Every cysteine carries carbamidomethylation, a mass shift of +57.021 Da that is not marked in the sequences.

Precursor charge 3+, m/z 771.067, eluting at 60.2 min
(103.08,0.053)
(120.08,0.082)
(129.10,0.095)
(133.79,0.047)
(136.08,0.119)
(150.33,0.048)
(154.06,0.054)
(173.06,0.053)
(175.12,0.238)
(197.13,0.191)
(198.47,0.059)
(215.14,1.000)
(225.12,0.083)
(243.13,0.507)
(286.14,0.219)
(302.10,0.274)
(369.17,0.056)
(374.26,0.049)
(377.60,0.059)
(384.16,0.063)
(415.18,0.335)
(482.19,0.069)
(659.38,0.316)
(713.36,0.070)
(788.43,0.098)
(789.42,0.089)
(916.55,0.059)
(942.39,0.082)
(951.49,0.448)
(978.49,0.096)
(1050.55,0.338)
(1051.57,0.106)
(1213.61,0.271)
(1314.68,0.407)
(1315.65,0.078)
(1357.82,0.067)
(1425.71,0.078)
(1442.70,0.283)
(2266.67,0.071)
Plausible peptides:
- EIIGDELVQTYVYEGVEAKR	0.99
Modified residues: none | Formula: C103H163N25O35 | Monoisotopic mass: 2310.1743 Da | Matched intensity: 75% | Bonds covered: 10 of 19 | Taxon: Homo sapiens | Observed mass: 2310.179 Da
Explained peaks: immonium Y (136.08) | int(GD) (173.06) | y(1)+ (175.12) | a(2)+ (215.14) | b(2)-H2O+ (225.12) | b(2)+ (243.13) | int(IGD) (286.14) | int(GDE) (302.10) | y(3)+ (374.26) | int(IGDE) (415.18) | y(6)+ (659.38) | y(12)-NH3++ (713.36) | y(7)+ (788.43) | y(8)+ (951.49) | y(17)++ (978.49) | y(9)+ (1050.55) | y(10)+ (1213.61) | y(11)+ (1314.68) | y(12)-NH3+ (1425.71)

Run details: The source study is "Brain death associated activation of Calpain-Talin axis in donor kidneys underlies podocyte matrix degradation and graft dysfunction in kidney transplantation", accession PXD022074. Organism(s): Homo sapiens. Experimental condition: run type: fraction series; material: kidney cortex biopsy, pooled; fraction: gel slice 23. The digestion used trypsin. Spectra from Q Exactive HF.